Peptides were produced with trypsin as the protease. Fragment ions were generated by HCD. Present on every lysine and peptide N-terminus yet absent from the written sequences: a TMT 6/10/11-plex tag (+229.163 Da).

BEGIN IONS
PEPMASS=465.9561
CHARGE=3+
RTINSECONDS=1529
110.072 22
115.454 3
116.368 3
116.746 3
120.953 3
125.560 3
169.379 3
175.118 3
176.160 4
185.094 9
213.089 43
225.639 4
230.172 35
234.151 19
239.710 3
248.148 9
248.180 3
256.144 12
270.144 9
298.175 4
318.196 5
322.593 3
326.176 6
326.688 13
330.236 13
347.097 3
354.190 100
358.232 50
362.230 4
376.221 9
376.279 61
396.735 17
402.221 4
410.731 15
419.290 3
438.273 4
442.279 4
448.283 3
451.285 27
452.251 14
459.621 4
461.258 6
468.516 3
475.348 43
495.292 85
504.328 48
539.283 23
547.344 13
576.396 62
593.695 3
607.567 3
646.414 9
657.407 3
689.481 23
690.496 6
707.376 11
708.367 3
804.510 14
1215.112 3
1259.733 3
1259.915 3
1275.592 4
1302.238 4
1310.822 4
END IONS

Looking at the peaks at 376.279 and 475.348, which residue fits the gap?
Gap of 99.069 observed, consistent with residue mass 99.068 for valine (V).

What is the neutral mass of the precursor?
A neutral mass of 1394.846 Da follows from (m/z − 1.00728) × 3.

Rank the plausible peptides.
QHPDITVK (near certain, 99%)

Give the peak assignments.
376.279: y1, 475.348: y2, 576.396: y3, 689.481: y4, 804.510: y5, 451.285: y6++, 358.232: b1, 495.292: b2, 248.148: b2++, 707.376: b4, 354.190: b4++, 410.731: b5++, 461.258: b6++, 442.279: y6-H2O++, 402.221: b5-NH3++, 452.251: b6-H2O++, 330.236: a1, 185.094: internal PD-CO, 213.089: internal PD, 326.176: internal PDI, 110.072: immonium H, 230.172: whole tag

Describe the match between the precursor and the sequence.
The expected m/z is 465.9502, making the error +12.7 ppm.

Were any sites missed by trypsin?
None.

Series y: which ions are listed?
y1, y2, y3, y4, y5 and y6.

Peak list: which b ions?
b1, b2, b4, b5 and b6.